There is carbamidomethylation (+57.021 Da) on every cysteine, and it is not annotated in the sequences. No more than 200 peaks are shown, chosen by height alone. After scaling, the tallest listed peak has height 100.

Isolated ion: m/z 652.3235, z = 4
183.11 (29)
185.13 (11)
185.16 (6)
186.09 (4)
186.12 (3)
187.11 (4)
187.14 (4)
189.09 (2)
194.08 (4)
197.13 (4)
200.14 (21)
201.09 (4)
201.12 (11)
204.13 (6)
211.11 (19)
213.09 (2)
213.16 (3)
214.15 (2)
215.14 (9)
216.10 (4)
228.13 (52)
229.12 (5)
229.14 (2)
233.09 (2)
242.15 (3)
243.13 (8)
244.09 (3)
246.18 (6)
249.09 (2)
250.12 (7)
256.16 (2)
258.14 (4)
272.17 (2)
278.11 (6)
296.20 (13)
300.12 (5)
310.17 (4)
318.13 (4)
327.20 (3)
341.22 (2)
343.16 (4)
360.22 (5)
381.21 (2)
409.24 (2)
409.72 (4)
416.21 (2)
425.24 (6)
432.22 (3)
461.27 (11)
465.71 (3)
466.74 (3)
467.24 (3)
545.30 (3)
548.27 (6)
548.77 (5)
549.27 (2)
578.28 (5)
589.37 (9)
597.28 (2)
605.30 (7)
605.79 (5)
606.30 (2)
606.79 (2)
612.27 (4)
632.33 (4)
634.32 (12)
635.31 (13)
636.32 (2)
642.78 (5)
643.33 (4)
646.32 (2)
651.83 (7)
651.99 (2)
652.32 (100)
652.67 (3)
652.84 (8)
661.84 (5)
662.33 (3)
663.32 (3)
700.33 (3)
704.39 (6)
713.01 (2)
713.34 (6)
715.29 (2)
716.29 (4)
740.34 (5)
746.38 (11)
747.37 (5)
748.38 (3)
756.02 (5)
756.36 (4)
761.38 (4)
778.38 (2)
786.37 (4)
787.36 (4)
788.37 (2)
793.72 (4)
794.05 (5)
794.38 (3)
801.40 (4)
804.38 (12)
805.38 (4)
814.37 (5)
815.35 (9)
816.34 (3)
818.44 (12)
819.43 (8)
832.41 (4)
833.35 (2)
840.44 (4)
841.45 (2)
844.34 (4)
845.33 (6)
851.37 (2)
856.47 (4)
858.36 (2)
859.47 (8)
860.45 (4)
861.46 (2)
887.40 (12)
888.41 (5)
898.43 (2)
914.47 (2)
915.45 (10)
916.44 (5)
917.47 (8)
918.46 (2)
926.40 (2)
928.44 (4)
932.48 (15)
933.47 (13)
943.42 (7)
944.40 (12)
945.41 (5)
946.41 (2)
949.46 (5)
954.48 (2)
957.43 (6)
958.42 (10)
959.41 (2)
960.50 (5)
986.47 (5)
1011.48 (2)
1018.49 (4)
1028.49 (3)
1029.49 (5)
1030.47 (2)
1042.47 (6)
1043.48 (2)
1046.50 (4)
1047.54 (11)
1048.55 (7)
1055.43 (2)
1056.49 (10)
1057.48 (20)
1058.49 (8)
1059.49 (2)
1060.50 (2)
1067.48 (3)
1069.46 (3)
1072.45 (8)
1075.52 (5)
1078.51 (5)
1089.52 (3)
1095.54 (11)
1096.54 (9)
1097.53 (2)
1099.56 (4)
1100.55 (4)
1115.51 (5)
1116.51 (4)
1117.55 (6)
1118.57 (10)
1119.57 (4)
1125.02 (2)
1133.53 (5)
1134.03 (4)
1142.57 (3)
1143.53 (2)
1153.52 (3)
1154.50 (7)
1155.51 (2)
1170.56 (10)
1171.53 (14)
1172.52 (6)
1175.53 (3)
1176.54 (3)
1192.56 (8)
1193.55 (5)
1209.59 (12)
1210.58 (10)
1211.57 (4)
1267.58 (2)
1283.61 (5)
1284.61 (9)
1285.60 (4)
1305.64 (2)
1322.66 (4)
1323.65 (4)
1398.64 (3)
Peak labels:
y2 246.18
y3 360.22
y4 461.27
y5 589.37
y5^3 197.13
y6 704.39
y7 818.44
y7^2 409.72
y8 932.48
y8^2 466.74
y9 1095.54
y9^2 548.27
y10 1209.59
y10^2 605.30
y11 1322.66
y11^2 661.84
y16^3 636.32
y18^3 713.01
y19^2 1133.53
y19^3 756.02
y20^3 793.72
b2 228.13
b3 341.22
b7 815.35
b11 1284.61
y7-NH3 801.40
y8-H2O 914.47
y8-NH3 915.45
y9-NH3 1078.51
y10-NH3 1192.56
y11-NH3 1305.64
y18-NH3^2 1060.50
y19-NH3^2 1125.02
b2-NH3 211.11
b11-NH3 1267.58
b16-NH3^2 943.42
b19-NH3^2 1115.51
b20-NH3^2 1172.52
a2 200.14
precursor^4 652.32
int VIN 327.20
b2 iso1 229.14
y11^2 iso1 662.33
y19^3 iso1 756.36
y20^3 iso1 794.05
y20^3 iso2 794.38
b7 iso1 816.34
y9 iso1 1096.54
y19^2 iso1 1134.03
b11 iso1 1285.60
y11 iso1 1323.65
Possible peptides:
1. LNLEDN[Deamidated]DRDVVINYNNDKTNVK (75%)
2. LNLEDNDR[Deamidated]DVVINYNNDKTNVK (10%)
Protein match: Uncharacterized protein (PHATRDRAFT_49286, B7GA37); Species: Phaeodactylum tricornutum; Precursor neutral mass: 2605.265 Da

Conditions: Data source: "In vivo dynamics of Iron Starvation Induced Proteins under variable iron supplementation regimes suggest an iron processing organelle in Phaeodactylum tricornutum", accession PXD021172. Species sampled: Phaeodactylum tricornutum. Recorded for this sample: material: cells. Digestion enzyme: trypsin. Acquired on Q Exactive Plus.